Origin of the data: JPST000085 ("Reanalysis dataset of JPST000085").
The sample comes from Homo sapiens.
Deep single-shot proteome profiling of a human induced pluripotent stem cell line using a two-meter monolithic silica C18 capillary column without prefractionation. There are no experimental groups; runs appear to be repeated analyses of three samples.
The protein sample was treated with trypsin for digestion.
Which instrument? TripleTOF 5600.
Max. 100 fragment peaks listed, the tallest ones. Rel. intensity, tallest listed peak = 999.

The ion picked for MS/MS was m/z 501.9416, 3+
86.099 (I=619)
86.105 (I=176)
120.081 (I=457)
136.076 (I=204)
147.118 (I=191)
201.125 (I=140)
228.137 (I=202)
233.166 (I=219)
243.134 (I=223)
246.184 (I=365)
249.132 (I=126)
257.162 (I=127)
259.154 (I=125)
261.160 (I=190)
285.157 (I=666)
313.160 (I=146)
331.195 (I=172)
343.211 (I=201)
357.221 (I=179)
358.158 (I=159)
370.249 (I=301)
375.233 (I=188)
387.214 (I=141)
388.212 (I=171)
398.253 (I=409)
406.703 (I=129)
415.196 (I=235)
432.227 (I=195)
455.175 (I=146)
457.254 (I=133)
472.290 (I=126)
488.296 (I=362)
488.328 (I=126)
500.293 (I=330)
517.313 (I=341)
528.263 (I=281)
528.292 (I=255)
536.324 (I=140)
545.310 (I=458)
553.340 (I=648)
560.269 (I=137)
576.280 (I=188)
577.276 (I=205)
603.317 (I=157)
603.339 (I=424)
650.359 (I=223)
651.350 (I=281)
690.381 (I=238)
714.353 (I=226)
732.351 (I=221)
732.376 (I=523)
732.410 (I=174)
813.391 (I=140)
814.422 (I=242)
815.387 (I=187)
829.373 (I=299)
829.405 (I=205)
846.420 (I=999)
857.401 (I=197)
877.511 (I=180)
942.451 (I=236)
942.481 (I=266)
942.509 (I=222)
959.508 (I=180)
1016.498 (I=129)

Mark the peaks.
mz,ion
246.184,y2
603.339,y5
732.376,y6
846.420,y7
959.508,y8
285.157,b3
545.310,b5
1016.498,b9
714.353,y6-H2O
829.405,y7-NH3
415.196,y7-NH3^2
942.481,y8-NH3
528.292,b5-NH3
257.162,a3
517.313,a5
432.227,internal GNLF
86.099,Imm-L/I
120.081,Imm-F

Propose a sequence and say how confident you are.
1) LGNLFLNEDLEVK	almost certain, 98%

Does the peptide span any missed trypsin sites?
It has none.

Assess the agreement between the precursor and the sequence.
Theoretical m/z = 501.9400, thus error = +3.3 ppm.